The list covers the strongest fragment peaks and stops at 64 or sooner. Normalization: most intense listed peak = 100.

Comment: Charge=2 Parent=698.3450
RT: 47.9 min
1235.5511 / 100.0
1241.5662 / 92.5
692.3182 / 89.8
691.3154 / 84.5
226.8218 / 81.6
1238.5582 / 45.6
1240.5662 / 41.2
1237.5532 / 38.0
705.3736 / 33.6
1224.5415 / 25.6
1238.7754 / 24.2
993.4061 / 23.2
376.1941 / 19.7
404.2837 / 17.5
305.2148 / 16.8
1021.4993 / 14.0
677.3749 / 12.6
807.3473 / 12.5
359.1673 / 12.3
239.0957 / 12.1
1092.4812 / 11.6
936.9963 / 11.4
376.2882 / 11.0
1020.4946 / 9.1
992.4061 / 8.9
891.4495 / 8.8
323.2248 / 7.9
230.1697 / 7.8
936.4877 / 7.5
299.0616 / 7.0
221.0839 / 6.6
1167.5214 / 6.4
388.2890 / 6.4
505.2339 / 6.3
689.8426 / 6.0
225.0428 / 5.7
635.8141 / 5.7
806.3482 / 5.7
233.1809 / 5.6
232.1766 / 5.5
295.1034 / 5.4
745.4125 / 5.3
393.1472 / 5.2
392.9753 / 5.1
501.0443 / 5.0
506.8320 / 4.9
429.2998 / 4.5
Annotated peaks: y5+ 691.3154 | b4+ 705.3736 | y3+ 376.1941 | b1+ 404.2837 | cleaved tag 305.2148 | a4+ 677.3749 | y3-NH3+ 359.1673 | a1+ 376.2882 | b6+ 1020.4946 | y8+ 992.4061 | b5+ 891.4495 | y4+ 505.2339 | y6+ 806.3482
Candidate peptides: {"[TMTpro]-VGEDWENSR": "99%"}
Molecular formula: C53[13C]7H91N15[15N]2O21
Precursor mass error: +0.3 ppm
Explained intensity: 25%
Bonds covered: 5 of 8
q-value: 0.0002
From protein: Transcriptional regulator, MerR family (merR, Q6MPC6)
Residues: 150-158
Taxon: Bdellovibrio bacteriovorus
Measured neutral mass: 1394.675 Da
Order not fixed by the main ion series: G2-E3, N7-R9

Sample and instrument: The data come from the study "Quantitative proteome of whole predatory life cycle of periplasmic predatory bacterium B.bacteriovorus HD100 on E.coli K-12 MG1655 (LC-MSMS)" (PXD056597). The sample comes from Bdellovibrio bacteriovorus HD100. Experimental condition: strain: HD100 and K-12 MG1655; material: cell pellet; genotype: wild type; medium: Ca/HEPES buffer. Digestion of the proteins employed trypsin. What were the spectra measured on? Orbitrap Fusion Lumos.